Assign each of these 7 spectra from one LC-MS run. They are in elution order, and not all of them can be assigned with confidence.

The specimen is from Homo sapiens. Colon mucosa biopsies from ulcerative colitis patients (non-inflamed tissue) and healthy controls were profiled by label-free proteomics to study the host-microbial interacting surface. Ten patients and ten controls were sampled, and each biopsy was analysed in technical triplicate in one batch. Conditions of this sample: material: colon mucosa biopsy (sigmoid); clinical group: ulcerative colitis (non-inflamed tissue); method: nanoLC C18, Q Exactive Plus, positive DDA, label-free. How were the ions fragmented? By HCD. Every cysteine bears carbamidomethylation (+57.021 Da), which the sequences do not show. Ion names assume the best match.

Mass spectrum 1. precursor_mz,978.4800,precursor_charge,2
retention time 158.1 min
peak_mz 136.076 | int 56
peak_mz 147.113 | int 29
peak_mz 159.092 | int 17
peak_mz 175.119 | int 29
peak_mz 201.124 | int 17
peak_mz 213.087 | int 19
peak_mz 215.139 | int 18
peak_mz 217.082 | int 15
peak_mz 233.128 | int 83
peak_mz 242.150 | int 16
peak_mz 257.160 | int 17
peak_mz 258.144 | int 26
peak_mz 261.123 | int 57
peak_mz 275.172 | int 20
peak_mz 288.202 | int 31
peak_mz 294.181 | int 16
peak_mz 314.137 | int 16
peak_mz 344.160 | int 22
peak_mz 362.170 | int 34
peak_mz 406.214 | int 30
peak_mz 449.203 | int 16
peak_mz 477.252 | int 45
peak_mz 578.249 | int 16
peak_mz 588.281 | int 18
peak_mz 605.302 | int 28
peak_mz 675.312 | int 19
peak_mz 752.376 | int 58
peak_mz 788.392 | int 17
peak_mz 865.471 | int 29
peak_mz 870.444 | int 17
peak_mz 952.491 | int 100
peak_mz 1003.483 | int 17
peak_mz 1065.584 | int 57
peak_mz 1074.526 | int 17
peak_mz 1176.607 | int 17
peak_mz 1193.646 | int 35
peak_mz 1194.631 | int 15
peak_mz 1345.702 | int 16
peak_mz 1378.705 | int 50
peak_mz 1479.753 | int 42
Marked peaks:
| m/z | ion |
|---|---|
| 147.113 | y1 |
| 275.172 | y2 |
| 406.214 | y3 |
| 477.252 | y4 |
| 605.302 | y5 |
| 752.376 | y6 |
| 865.471 | y7 |
| 952.491 | y8 |
| 1065.584 | y9 |
| 1193.646 | y10 |
| 1378.705 | y12 |
| 1479.753 | y13 |
| 870.444 | y15^2 |
| 217.082 | b2 |
| 314.137 | b3 |
| 578.249 | b5 |
| 257.160 | y2-H2O |
| 258.144 | y2-NH3 |
| 588.281 | y5-NH3 |
| 1176.607 | y10-NH3 |
| 201.124 | internal-IS |
| 213.087 | internal-DP |
| 233.128 | internal-PY-CO |
| 242.150 | internal-QI |
| 261.123 | internal-PY |
| 344.160 | internal-PYT-H2O |
| 362.170 | internal-PYT |
| 675.312 | internal-PYTGQQ |
| 136.076 | immonium Y |
First choice: TDPYTGQQISLFQAMQK
Reliability: firm
Other candidates: none found
Mods: none | Neutral mass: 1954.945 Da

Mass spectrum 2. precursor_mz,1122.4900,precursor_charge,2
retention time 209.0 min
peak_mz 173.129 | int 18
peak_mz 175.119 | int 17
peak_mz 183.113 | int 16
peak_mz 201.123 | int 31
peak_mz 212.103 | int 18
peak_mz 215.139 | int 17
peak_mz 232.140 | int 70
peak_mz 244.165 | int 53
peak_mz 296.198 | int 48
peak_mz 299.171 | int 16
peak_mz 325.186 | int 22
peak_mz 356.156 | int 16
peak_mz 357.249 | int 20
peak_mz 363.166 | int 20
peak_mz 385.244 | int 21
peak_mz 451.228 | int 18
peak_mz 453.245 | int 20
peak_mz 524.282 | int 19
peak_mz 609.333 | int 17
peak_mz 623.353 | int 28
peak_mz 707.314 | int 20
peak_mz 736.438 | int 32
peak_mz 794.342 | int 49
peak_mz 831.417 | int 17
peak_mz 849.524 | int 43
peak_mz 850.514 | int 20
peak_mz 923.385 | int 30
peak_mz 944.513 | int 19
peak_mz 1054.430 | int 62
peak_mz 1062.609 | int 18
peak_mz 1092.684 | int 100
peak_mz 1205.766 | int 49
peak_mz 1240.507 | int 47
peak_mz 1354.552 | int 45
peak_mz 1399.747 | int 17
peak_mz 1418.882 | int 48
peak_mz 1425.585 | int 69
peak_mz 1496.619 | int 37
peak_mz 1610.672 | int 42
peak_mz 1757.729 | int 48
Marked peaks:
| m/z | ion |
|---|---|
| 175.119 | y1 |
| 232.140 | y2 |
| 707.314 | y6 |
| 794.342 | y7 |
| 923.385 | y8 |
| 1054.430 | y9 |
| 1240.507 | y10 |
| 1354.552 | y11 |
| 1425.585 | y12 |
| 1496.619 | y13 |
| 1610.672 | y14 |
| 1757.729 | y15 |
| 356.156 | b5-H2O |
| 173.129 | internal-SL-CO |
| 183.113 | internal-SL-H2O |
| 201.123 | internal-SL |
First choice: GGTASLFNAANWMESSSWDGR
Reliability: firm
Other candidates: none found
Mods: none | Neutral mass: 2242.965 Da

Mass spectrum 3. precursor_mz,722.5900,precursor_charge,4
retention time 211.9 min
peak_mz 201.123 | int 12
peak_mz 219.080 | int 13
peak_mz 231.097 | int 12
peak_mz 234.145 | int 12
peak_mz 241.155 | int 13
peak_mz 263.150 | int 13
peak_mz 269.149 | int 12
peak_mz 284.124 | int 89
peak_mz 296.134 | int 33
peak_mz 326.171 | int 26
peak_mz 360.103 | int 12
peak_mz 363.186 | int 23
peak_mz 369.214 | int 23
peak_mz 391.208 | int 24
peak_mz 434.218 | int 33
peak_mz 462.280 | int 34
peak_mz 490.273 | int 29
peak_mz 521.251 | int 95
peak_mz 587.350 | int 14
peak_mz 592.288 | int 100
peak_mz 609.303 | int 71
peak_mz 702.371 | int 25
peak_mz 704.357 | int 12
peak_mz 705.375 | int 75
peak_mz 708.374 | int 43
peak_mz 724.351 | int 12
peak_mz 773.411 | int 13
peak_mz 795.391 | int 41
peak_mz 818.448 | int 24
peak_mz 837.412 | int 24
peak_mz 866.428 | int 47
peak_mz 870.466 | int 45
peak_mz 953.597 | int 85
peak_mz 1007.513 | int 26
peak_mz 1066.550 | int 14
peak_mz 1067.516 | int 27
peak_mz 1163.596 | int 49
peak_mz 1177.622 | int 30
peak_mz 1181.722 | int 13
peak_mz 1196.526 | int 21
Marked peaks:
| m/z | ion |
|---|---|
| 234.145 | y2 |
| 363.186 | y3 |
| 724.351 | y6 |
| 795.391 | y7 |
| 866.428 | y8 |
| 1066.550 | y10 |
| 1163.596 | y11 |
| 837.412 | y16-NH3^2 |
| 284.124 | internal-PAD |
| 326.171 | internal-DLP |
| 369.214 | internal-PSLA |
First choice: HCIAEVENDEMPADLPSLAADFVESK
Reliability: good
Other candidates: none found
Mods: only the fixed ones | Neutral mass: 2886.331 Da

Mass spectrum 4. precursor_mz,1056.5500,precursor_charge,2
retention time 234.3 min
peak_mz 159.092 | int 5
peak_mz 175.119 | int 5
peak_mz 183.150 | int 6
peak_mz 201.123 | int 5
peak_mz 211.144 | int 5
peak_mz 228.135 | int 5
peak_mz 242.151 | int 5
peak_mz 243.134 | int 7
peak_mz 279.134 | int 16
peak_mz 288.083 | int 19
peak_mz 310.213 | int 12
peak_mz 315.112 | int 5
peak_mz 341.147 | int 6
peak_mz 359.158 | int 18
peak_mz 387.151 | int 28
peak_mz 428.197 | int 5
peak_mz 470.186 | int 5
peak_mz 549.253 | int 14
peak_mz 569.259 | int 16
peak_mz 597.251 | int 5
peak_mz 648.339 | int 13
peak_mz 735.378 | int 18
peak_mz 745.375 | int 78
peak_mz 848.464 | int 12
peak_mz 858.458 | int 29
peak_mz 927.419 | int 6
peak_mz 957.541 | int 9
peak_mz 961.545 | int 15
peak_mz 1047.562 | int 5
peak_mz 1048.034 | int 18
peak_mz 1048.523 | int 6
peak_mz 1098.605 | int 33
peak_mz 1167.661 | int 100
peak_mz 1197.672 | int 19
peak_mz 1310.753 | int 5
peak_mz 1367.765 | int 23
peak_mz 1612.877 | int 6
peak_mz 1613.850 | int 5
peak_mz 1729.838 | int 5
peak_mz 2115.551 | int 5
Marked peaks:
| m/z | ion |
|---|---|
| 549.253 | y5 |
| 745.375 | y7 |
| 858.458 | y8 |
| 957.541 | y9 |
| 1167.661 | y11 |
| 1367.765 | y13 |
| 1612.877 | y15 |
| 288.083 | b3 |
| 387.151 | b4 |
| 597.251 | b6-NH3 |
| 927.419 | b9-H2O |
| 359.158 | a4 |
| 1048.034 | precursor-NH3^2 |
| 183.150 | internal-IP-CO |
| 201.123 | internal-SI |
| 211.144 | internal-IP |
| 228.135 | internal-IN |
| 310.213 | internal-PIV |
First choice: DDGVINMSIPIVLPVSAEDK
Reliability: good
Other candidates: none found
Mods: none | Neutral mass: 2111.085 Da

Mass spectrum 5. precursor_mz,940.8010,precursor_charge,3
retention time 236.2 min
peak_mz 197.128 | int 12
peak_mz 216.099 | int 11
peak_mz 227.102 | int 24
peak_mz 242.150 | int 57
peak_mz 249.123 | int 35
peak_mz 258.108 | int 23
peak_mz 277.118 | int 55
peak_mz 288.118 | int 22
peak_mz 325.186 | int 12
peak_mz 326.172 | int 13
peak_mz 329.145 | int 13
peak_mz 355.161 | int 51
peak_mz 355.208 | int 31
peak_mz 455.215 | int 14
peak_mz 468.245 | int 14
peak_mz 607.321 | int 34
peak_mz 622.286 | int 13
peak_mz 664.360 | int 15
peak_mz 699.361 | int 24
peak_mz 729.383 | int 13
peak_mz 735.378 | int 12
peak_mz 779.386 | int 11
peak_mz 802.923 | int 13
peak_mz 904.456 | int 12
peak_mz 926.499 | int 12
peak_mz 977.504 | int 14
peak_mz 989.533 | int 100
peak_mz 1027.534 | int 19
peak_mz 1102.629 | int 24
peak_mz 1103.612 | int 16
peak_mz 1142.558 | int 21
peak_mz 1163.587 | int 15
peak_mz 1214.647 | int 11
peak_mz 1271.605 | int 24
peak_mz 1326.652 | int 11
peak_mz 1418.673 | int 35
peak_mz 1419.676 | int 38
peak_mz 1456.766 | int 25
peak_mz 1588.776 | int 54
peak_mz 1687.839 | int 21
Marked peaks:
| m/z | ion |
|---|---|
| 355.208 | y3 |
| 699.361 | y6 |
| 1027.534 | y9 |
| 1142.558 | y10 |
| 1271.605 | y11 |
| 1418.673 | y12 |
| 1588.776 | y14 |
| 1687.839 | y15 |
| 242.150 | b3 |
| 288.118 | internal-EAS |
| 329.145 | internal-QEA |
| 1419.676 | y12 iso1 |
First choice: GALQEASEAYLVGLFEDTNLCAIHAK
Reliability: good
Other candidates: none found
Mods: only the fixed ones | Neutral mass: 2819.381 Da

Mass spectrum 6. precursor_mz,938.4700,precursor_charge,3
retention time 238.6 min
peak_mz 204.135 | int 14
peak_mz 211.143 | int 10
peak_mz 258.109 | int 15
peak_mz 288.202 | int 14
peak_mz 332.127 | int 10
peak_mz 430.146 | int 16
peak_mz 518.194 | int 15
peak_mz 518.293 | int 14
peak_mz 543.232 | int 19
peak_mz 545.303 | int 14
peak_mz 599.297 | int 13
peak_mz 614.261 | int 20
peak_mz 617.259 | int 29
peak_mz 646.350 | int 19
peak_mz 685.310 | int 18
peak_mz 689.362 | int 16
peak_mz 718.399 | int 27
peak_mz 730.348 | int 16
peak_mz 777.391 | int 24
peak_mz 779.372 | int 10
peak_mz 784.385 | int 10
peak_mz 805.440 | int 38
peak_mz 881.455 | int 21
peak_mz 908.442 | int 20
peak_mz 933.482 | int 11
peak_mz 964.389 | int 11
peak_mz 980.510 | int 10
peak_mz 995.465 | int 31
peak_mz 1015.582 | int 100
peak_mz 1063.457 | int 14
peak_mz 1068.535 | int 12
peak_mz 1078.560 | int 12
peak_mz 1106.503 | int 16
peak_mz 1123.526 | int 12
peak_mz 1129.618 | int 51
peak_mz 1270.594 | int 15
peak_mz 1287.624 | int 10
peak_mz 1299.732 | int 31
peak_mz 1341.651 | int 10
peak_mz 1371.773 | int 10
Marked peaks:
| m/z | ion |
|---|---|
| 288.202 | y2 |
| 518.293 | y4 |
| 718.399 | y6 |
| 805.440 | y7 |
| 1015.582 | y9 |
| 1129.618 | y10 |
| 1299.732 | y12 |
| 258.109 | b3 |
| 518.194 | b5 |
| 617.259 | b6 |
| 730.348 | b7 |
| 211.143 | internal-IP |
| 332.127 | internal-AME |
First choice: ADAMEVIPSTLAEN[Deamidated]AGLNPISTVTELR
Reliability: tentative
Other candidates: ADAMEVIPSTLAENAGLNPISTVTELR as its M+1 isotope - speculative
Neutral mass: 2812.388 Da

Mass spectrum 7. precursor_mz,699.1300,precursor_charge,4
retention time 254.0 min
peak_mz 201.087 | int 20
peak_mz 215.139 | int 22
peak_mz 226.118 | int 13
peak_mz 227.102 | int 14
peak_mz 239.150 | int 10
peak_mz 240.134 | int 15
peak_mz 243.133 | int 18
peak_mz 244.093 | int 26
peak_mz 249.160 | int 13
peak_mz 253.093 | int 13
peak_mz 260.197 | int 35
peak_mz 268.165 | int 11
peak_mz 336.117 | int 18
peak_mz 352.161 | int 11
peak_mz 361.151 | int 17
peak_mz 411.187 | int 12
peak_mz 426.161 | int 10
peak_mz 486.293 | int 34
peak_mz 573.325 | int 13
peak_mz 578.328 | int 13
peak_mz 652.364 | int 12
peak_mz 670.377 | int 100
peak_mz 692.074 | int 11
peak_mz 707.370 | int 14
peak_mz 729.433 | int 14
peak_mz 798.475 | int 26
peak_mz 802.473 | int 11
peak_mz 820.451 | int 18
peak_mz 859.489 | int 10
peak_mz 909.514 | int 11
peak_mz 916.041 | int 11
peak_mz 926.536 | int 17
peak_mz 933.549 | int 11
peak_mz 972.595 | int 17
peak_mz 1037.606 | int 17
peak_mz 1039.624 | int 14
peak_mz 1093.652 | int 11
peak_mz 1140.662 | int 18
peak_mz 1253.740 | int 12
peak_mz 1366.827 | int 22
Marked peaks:
| m/z | ion |
|---|---|
| 260.197 | y2 |
| 486.293 | y4 |
| 573.325 | y5 |
| 670.377 | y6 |
| 798.475 | y7 |
| 926.536 | y8 |
| 1039.624 | y9 |
| 1140.662 | y10 |
| 1253.740 | y11 |
| 1366.827 | y12 |
| 859.489 | y15^2 |
| 916.041 | y16^2 |
| 972.595 | y17^2 |
| 1093.652 | y19^2 |
| 729.433 | y19^3 |
| 652.364 | y6-H2O |
| 909.514 | y8-NH3 |
| 215.139 | internal-LT |
| 227.102 | internal-PE |
| 243.133 | internal-LE |
| 253.093 | internal-DH |
| 352.161 | internal-DHV |
| 411.187 | internal-PSPE |
First choice: [Acetyl]-CANGYLELLDHVLLTLQKPSPELK
Reliability: firm
Other candidates: none found
Mods: acetylation on the N-terminus | Neutral mass: 2792.491 Da